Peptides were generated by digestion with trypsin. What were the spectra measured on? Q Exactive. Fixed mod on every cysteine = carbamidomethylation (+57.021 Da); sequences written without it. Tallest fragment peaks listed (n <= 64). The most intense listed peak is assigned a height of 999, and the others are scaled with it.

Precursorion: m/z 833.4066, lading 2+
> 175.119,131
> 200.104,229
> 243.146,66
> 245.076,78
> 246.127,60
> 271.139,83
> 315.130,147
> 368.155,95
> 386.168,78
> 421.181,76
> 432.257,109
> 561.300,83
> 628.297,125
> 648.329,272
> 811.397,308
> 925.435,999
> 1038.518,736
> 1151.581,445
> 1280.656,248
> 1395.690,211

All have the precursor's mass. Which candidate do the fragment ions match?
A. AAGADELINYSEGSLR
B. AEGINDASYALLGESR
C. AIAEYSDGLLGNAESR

Candidate A: AAGADELINYSEGSLR. Per candidate, the matched b and y ions number 13 for A, 2 for B and 1 for C.

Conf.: 99%
Ion assignments:
| m/z | ion |
|---|---|
| 175.119 | y_1 |
| 432.257 | y_4 |
| 561.300 | y_5 |
| 648.329 | y_6 |
| 811.397 | y_7 |
| 925.435 | y_8 |
| 1038.518 | y_9 |
| 1280.656 | y_11 |
| 1395.690 | y_12 |
| 200.104 | b_3 |
| 271.139 | b_4 |
| 386.168 | b_5 |
| 628.297 | b_7 |
| 368.155 | b_5-H2O |
| 243.146 | a_4 |
| 245.076 | internal-DE |
| 315.130 | internal-AGAD |